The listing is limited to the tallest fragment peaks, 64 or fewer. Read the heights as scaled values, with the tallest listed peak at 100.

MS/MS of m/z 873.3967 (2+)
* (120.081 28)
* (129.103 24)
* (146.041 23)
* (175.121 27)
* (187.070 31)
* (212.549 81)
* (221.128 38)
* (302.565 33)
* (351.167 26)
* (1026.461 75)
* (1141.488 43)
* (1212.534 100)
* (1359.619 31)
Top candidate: EGVTFADGSTFGSEDVK (strong, 90%)
Elemental formula: C75H112N18O30 | Cleavages seen: 5 of 16 | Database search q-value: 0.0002 | Observed mass: 1744.779 Da | Residues whose order the peaks leave open: E1-G2, V3-T4, G8-K17
Labelled peaks: imm F = 120.081; y1-H2O+ = 129.103; b2+ = 187.070; y10+ = 1026.461; y11+ = 1141.488; y12+ = 1212.534; y13+ = 1359.619

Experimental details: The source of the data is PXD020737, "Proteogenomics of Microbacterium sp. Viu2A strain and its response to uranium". Taxon: Microbacterium sp. Experimental condition: strain: Viu2A. Digestion was done with trypsin. Spectra from Q Exactive HF.